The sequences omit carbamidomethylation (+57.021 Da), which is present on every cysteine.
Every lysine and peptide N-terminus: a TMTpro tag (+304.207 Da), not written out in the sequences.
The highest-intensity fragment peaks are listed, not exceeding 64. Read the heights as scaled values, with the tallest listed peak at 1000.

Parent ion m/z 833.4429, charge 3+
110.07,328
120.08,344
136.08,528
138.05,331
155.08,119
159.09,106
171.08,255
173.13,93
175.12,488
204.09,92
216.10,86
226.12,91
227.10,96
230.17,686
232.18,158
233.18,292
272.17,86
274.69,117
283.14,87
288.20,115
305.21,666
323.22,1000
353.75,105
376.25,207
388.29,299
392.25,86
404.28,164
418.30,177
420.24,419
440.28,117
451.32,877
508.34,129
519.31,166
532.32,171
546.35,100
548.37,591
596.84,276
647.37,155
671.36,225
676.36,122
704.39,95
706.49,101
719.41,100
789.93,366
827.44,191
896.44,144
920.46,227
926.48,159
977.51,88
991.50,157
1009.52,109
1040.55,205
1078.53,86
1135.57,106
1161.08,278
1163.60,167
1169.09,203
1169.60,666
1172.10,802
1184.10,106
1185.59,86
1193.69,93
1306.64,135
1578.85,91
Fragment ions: {"305.21": "whole tag", "353.75": "y3^2+", "392.25": "a1", "420.24": "b1", "451.32": "y1", "519.31": "b2", "532.32": "y6^2+", "596.84": "y7^2+", "647.37": "b3", "704.39": "b4", "706.49": "y3", "789.93": "y11^2+", "827.44": "precursor-H2O^3+", "920.46": "b6", "926.48": "y14^2+", "991.50": "b7", "1078.53": "b8", "1306.64": "b10", "1578.85": "y11"}
Putative peptide: DVQGTDASLDEELDRVK, 99%
PTMs: only the fixed ones
Molecular formula: C93[13C]14H178N24[15N]4O39
Calculated monoisotopic mass: 2497.3157 Da
Precursor mass error: -3.5 ppm
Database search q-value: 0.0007
Protein match: Stomatin-like protein 2, mitochondrial (STOML2, Q9UJZ1)
Residues: 338-354
Species: Homo sapiens
Measured neutral mass: 2497.307 Da
Order not fixed by the main ion series: T5-D6, L9-D10, E12-D14, R15-V16

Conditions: Species of origin: Homo sapiens. Enzymatic digestion was performed using trypsin. Spectra from Orbitrap Exploris 480, fragmentation method HCD.